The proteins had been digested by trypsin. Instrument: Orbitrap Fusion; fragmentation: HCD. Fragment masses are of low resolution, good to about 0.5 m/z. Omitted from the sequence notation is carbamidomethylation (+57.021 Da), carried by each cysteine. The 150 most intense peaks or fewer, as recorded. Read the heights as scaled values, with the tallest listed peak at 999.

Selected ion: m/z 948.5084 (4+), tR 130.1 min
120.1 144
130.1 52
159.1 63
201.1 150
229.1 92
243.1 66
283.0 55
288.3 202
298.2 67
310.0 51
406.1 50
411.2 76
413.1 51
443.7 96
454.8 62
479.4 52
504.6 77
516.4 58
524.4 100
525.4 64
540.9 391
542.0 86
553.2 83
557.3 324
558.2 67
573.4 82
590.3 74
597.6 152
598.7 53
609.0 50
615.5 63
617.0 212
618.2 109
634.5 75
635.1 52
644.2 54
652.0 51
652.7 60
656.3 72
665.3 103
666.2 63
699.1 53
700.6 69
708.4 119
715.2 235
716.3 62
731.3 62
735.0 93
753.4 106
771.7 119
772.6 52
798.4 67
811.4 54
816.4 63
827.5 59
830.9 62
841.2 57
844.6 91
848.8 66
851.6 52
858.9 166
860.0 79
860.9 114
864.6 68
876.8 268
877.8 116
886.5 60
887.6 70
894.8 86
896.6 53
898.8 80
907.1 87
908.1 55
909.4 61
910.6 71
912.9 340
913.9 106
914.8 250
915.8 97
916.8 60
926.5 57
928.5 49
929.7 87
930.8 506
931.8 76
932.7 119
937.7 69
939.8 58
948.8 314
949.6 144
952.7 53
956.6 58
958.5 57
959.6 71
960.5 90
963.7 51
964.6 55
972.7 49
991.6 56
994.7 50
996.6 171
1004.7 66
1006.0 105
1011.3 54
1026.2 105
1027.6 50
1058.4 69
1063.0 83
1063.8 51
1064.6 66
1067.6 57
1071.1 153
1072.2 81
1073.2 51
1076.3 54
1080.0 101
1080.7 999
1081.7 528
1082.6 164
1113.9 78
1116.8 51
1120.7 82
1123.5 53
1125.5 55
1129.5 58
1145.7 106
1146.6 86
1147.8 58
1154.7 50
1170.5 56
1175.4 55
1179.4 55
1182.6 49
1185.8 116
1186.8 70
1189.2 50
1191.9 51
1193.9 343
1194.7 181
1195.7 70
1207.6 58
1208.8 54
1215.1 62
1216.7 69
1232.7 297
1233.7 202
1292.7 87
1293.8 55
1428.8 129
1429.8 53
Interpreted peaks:
y2	288.3
y5	557.3
y10	1080.7
y10²⁺	540.9
y11²⁺	597.6
y12	1292.7
b2	229.1
b8	959.6
b9	1145.7
b9²⁺	573.4
b10	1232.7
b10²⁺	617.0
b12	1428.8
b12²⁺	715.2
b13²⁺	771.7
b19²⁺	1080.0
b3-H2O	298.2
a2	201.1
b21²⁺ or y11	1193.9
W immonium	159.1
y5 13C	558.2
y10 13C	1081.7
b9 13C	1146.6
b10 13C	1233.7
y12 13C	1293.8
b12 13C	1429.8
Candidate: DLSLNRPYWSPVIEGDTLTVELVLPANLQPGDLR
P(correct): 99%
Formula: C171H272N44O53 | Theoretical neutral mass: 3789.9941 Da | Mass error: +2.7 ppm | Matched intensity: 33% | Bonds covered: 12 of 33 | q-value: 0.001 | Measured neutral mass: 3790.004 Da | Order not shown by the fragments: D1-L2, S3-Y8, P11-V12, E14-T19, V20-L22, P25-Q29, P30-D32, L33-R34